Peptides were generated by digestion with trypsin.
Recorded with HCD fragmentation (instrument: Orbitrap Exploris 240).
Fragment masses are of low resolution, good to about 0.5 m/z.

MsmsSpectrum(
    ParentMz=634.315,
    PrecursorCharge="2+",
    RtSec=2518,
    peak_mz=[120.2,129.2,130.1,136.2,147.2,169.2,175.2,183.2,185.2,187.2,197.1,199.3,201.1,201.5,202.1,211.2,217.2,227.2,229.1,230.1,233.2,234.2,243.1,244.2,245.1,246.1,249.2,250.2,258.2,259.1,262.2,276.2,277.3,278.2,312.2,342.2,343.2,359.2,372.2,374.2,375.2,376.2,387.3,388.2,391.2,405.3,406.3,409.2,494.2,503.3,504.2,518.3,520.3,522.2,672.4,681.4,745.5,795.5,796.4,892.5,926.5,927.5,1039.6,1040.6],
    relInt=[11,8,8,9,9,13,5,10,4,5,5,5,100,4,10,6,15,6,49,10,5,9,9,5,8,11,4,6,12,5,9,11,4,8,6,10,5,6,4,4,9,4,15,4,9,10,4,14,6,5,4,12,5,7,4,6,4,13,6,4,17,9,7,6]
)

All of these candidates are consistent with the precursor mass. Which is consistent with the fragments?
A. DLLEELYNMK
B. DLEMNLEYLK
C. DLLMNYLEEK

It is C, DLLMNYLEEK. Looking at matched b and y ions, we get 7 for A, 4 for B and 11 for C.

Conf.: 99%
Peaks accounted for:
- 129.2: y1-H2O
- 136.2: imm(Y)
- 147.2: y1
- 201.1: a2
- 211.2: b2-H2O
- 229.1: b2
- 258.2: y2-H2O
- 276.2: y2
- 342.2: b3
- 387.3: y3-H2O
- 405.3: y3
- 518.3: y4
- 520.3: y8^2
- 681.4: y5
- 795.5: y6
- 796.4: y6 iso1
- 926.5: y7
- 927.5: y7 iso1
- 1039.6: y8
- 1040.6: y8 iso1